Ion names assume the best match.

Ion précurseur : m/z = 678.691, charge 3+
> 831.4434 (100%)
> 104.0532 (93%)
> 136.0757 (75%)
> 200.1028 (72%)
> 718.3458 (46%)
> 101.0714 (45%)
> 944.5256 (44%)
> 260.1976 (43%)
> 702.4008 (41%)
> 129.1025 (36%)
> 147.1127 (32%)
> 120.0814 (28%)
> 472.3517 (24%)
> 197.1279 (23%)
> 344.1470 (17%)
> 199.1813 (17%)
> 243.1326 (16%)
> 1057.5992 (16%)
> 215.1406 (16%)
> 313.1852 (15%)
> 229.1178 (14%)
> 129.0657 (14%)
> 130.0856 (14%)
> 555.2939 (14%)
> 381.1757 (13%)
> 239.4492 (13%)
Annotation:
147.11	y1
260.20	y2
472.35	y4
702.40	y6
831.44	y7
944.53	y8
1057.60	y9
200.10	b2
313.19	b3
555.29	b5
718.35	b6
129.10	y1-18
130.09	y1-17
215.14	int IE-28
229.12	int DI
243.13	int IE
344.15	int N(deam)DI
101.07	immonium Q
104.05	immonium M
136.08	immonium Y
Top candidate: AQLNQYMQLIEN(deam)DIVLK, probable
Share of listed intensity explained: 88%; Bonds covered: 11 of 16; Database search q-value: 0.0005; Protein: NADH dehydrogenase (ahpF, P42974); Protein positions: 9-25; Species: Bacillus subtilis; Precursor neutral mass: 2033.051 Da; Order not fixed by the main ion series: A1-Q2, N4-Q5, M7-Q8, N12-D13, I14-V15

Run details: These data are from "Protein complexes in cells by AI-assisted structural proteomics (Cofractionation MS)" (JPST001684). Species: Bacillus subtilis subsp. subtilis str. 168. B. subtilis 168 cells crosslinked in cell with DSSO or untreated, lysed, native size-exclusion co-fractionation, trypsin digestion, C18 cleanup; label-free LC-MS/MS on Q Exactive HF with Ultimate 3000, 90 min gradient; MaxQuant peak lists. Recorded for this sample: strain: 168. Digestion was done with trypsin.